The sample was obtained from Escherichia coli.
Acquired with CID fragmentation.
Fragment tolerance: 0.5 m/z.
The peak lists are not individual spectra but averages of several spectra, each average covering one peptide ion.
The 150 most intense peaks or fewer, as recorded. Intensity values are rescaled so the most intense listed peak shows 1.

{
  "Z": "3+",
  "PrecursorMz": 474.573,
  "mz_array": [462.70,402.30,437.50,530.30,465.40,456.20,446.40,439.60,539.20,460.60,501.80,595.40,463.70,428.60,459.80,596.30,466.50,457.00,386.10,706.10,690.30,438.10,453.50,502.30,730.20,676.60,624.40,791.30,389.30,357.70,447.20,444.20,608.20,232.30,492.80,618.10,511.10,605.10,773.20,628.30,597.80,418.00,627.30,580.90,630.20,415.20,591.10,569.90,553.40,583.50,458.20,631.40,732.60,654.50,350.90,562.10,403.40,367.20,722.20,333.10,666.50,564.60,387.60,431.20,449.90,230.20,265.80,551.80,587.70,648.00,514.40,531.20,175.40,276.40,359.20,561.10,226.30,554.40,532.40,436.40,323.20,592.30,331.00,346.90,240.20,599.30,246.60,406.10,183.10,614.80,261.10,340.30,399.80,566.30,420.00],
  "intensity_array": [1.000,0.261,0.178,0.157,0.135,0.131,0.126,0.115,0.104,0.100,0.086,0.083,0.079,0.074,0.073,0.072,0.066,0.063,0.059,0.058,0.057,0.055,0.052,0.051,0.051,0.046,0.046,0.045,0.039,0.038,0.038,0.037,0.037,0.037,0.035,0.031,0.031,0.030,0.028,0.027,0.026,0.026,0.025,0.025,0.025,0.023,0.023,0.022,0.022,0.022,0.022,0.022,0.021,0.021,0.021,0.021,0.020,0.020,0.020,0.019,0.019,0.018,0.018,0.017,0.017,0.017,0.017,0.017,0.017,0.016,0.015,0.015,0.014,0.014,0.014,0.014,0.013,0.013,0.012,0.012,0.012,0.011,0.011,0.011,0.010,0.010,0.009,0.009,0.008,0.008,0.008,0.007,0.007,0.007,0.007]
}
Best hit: M[+15.9949]QVSVETTQGLGR
ID confidence: 0.99
Competing matches: n/a
Theoretical neutral mass: 1420.6980 Da
Share of listed intensity explained: 17%
Bonds covered: 6 of 12
Protein: Trigger factor (tig, P0A850)
Species: Escherichia coli
Explained peaks: y2 232.30, y4 402.30, y5 530.30, b6 690.30, b7 791.30, b10++ 539.20, b9-H2O++ 501.80, y4 M+1 403.40, y5 M+1 531.20